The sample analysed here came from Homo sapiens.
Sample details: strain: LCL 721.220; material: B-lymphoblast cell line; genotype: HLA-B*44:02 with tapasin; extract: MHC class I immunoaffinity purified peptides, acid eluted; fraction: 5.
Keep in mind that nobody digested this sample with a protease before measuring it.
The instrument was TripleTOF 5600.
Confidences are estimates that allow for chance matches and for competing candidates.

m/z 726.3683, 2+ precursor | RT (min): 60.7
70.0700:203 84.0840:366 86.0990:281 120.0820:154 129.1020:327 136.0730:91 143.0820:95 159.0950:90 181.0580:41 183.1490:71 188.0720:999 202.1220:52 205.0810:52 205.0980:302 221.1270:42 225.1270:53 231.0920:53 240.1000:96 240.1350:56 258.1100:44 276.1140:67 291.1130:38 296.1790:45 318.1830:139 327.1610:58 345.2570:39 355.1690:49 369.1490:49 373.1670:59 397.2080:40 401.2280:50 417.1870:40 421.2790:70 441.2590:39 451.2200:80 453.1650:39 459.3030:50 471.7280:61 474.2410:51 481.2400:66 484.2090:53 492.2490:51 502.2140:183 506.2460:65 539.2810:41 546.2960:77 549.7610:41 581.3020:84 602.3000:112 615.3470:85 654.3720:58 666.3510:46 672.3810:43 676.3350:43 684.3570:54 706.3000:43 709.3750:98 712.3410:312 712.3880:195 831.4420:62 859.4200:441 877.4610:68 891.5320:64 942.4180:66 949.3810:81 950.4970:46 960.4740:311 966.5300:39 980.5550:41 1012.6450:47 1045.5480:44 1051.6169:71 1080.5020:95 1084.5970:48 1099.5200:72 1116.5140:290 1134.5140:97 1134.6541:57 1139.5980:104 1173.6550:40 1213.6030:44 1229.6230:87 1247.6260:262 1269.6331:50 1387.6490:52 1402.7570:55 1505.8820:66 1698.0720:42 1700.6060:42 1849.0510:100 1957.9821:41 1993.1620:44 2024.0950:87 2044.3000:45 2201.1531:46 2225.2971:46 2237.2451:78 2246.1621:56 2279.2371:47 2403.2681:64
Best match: KEDEPLFTSSLW
Certainty: probable
Not ruled out: -
Modified residues: none
Molecular formula: C67H98N14O22
Cleavages seen: 7 of 11
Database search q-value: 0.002
Source protein: Antizyme inhibitor 1 (AZIN1, O14977)
Position in protein: 343-354
Species: Homo sapiens
Observed mass: 1450.722 Da
Residues whose order the peaks leave open: K1-D3, P5-L6
Fragment matches: 86.0990 imm(L/I); 120.0820 imm(F); 205.0980 y1; 240.1350 b2-H2O; 318.1830 y2; 373.1670 b3; 471.7280 b8-H2O++; 474.2410 y4-H2O; 484.2090 b4-H2O; 492.2490 y4; 502.2140 b4; 546.2960 int(PLFTS); 684.3570 a6; 712.3410 b6; 859.4200 b7; 950.4970 y8; 960.4740 b8; 1116.5140 b10-H2O; 1134.5140 b10; 1229.6230 b11-H2O; 1247.6260 b11